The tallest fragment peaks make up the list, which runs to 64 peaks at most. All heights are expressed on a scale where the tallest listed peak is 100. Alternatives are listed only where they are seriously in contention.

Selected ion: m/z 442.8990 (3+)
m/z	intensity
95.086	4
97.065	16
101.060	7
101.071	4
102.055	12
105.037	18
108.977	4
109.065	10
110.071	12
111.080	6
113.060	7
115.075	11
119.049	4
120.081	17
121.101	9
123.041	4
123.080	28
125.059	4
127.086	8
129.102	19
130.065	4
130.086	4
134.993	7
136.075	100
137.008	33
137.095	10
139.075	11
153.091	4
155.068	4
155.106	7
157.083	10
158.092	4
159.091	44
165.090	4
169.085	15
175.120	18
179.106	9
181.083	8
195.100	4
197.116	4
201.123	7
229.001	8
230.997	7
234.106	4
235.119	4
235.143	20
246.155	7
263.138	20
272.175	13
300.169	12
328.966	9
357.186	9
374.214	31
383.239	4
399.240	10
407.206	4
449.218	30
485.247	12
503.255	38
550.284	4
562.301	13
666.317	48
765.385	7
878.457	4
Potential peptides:
  YVWLVYEQAR - high
PTMs: none
Molecular formula: C64H91N15O16
Calculated monoisotopic mass: 1325.6768 Da
Cleavages seen: 8 of 9
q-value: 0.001
Assigned peaks: immonium Y 136.075, y5 666.317, immonium W 159.091, y4 503.255, y3 374.214, b3 449.218, a2 235.143, b2 263.138, y1 175.120, b4 562.301, WL-CO internal 272.175, y4-H2O 485.247, immonium E 102.055, WL internal 300.169, VWL internal 399.240, y3-NH3 357.186, y2 246.155, y6 765.385, immonium Q 101.071, y1-NH3 158.092

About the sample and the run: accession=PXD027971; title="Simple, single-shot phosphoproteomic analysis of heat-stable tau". Species in the dataset: Macaca mulatta and Rattus norvegicus. The proteins were cleaved with trypsin. What were the spectra measured on? Q Exactive.